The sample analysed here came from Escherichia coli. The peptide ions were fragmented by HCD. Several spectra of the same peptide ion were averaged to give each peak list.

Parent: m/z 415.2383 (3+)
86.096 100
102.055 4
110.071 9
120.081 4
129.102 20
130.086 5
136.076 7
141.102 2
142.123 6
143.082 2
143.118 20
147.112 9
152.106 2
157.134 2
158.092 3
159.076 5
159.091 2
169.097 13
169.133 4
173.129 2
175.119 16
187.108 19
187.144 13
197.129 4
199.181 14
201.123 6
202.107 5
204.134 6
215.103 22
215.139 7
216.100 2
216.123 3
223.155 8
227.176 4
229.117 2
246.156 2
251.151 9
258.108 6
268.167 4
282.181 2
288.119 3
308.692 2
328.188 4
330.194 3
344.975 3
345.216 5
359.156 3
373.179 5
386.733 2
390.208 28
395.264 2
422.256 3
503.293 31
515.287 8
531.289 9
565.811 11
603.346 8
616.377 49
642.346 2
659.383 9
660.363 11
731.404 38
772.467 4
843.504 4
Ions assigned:
  175.119 y1 +R
  246.156 y2 +A
  531.289 y5 +DAV
  659.383 y6 +K
  330.194 y6 2+
  772.467 y7 +L
  386.733 y7 2+
  843.504 y8 +A
  422.256 y8 2+
  515.287 y10 2+ +GE
  565.811 y11 2+ +T
  215.139 b2 +LT
  158.092 y1-NH3
  197.129 b2-H2O
  187.144 a2
  258.108 internal-GEA
  288.119 internal-TGE
  359.156 internal-TGEA
  86.096 immonium L/I
  102.055 immonium E
Proposed sequence: LTGEALKDAVAR (confidence 99%)
Modifications: none
Molecular formula: C53H94N16O18
Explained intensity: 34%
Organism: Escherichia coli